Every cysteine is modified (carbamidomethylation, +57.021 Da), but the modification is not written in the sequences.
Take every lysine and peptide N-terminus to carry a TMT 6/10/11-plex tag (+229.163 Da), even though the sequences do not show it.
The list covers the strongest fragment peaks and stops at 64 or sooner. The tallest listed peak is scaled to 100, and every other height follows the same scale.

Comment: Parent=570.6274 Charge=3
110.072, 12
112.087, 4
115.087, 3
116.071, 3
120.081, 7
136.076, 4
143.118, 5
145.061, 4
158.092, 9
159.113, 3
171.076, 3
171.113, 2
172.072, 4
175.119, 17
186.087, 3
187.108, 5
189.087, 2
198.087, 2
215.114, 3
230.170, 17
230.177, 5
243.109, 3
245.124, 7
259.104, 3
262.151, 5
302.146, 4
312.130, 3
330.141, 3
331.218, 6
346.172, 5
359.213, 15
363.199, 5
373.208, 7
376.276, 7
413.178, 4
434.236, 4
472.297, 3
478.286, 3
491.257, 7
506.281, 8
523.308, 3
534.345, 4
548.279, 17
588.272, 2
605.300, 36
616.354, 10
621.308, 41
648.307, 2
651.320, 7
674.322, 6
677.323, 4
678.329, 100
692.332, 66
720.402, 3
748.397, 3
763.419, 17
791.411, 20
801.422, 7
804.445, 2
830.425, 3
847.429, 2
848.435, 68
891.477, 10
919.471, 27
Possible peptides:
1. EFDGIGAVSGGGATSR, 99%
Modifications: only the fixed ones; Calculated monoisotopic mass: 1708.8583 Da; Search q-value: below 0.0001; Protein match: Galactocerebrosidase (GALC, P54803)
Matched peaks: {"112.087": "Imm-R-NH3", "120.081": "Imm-F", "143.118": "int. GI-CO", "145.061": "int. SG", "158.092": "y_1-NH3", "159.113": "int. VS-CO", "171.076": "int. TS-H2O", "171.113": "int. GI", "172.072": "int. GGG", "175.119": "y_1", "186.087": "int. GGA", "187.108": "int. VS", "189.087": "int. TS", "230.170": "intact tag", "243.109": "int. GGGA", "245.124": "y_2-NH3", "259.104": "int. SGGG", "262.151": "y_2", "331.218": "a_1", "346.172": "y_3-NH3", "359.213": "b_1", "363.199": "y_3", "434.236": "y_4", "478.286": "a_2", "491.257": "y_5", "506.281": "b_2", "548.279": "y_6", "588.272": "y_7-NH3", "605.300": "y_7", "621.308": "b_3", "674.322": "y_8-H2O", "678.329": "b_4", "692.332": "y_8", "763.419": "a_5", "791.411": "b_5", "830.425": "b_6-H2O", "848.435": "b_6", "891.477": "a_7", "919.471": "b_7"}

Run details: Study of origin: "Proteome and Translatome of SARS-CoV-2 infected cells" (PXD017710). The sample material stems from Homo sapiens. Experimental condition: run type: fraction series; material: cells; fraction: 3. Protein cleavage by trypsin. The instrument in this experiment was Q Exactive HF; ions were fragmented by HCD.